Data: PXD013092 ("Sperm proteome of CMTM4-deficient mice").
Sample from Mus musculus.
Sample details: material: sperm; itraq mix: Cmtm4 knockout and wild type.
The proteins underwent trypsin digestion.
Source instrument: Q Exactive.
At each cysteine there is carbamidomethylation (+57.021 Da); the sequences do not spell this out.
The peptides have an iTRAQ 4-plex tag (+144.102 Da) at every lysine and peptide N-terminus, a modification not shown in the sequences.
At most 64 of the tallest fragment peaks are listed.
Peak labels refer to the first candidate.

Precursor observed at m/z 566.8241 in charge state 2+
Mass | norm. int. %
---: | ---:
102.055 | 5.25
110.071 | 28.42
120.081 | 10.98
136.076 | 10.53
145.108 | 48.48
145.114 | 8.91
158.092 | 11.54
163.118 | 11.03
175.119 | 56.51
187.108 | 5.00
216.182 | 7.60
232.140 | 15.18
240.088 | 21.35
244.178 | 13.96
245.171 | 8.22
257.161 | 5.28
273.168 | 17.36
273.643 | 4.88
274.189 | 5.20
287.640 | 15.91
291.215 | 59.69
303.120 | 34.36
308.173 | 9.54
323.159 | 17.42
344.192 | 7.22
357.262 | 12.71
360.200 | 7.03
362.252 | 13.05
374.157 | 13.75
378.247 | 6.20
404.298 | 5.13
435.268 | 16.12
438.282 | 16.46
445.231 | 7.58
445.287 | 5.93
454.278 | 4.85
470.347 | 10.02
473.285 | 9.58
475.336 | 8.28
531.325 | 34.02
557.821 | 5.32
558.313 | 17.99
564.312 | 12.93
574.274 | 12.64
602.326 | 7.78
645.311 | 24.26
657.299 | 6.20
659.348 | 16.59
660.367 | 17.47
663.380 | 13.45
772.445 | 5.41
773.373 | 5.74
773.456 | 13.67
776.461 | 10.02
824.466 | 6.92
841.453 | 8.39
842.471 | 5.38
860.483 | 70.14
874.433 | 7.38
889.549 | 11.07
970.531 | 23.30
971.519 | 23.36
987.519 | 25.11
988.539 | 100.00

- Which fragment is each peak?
  102.055 = imm(E), 145.108 = intact tag, 158.092 = y1-NH3, 175.119 = y1, 245.171 = a1, 257.161 = y2-NH3, 273.168 = b1, 274.189 = y2, 344.192 = y3-NH3, 360.200 = b2, 445.287 = a3, 473.285 = b3, 531.325 = y5, 557.821 = parent-H2O^2+, 558.313 = parent-NH3^2+, 602.326 = b4, 659.348 = b5, 660.367 = y6, 773.456 = y7, 841.453 = b7-H2O, 842.471 = y8-H2O, 860.483 = y8

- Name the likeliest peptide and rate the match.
  QSLEGLSVR (confidence 0.99)

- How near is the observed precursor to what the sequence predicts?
  Calculated m/z 566.8258 implies an error of -2.9 ppm.

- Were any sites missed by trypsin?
  No missed cleavages.